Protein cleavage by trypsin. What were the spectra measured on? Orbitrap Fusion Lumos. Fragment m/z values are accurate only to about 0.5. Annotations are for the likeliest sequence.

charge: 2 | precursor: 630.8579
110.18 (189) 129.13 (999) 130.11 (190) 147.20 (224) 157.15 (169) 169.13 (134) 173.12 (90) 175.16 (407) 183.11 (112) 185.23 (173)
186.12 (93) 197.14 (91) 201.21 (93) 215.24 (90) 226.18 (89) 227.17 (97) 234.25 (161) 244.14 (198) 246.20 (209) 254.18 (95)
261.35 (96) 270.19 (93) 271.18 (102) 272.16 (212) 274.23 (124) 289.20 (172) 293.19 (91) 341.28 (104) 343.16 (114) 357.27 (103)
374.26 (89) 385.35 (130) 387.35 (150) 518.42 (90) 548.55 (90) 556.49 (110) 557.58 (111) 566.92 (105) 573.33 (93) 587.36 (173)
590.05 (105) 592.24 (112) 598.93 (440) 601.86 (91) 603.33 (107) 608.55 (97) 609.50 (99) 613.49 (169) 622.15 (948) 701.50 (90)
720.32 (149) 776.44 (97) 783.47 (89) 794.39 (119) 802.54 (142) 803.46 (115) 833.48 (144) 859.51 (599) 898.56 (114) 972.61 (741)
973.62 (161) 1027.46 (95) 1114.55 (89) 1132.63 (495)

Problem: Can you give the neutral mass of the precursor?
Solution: From (m/z − 1.00728) × 2 we get 1259.701 Da.

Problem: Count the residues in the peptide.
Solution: Number of residues: 11.

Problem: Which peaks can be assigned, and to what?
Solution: 157.15 = y1-H2O, 175.16 = y1, 271.18 = b2-H2O, 272.16 = b2-NH3, 274.23 = y2, 289.20 = b2, 374.26 = a3, 387.35 = y3, 566.92 = y10²⁺, 587.36 = y5, 622.15 = prec-H2O²⁺, 701.50 = y6, 802.54 = y7, 859.51 = y8, 972.61 = y9, 973.62 = y9 13C, 1132.63 = y10

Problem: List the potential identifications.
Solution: KC(cam)LGTNSIIVR (very strong)

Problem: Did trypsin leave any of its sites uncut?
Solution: missed=1; after K1.

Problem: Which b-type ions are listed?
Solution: b2.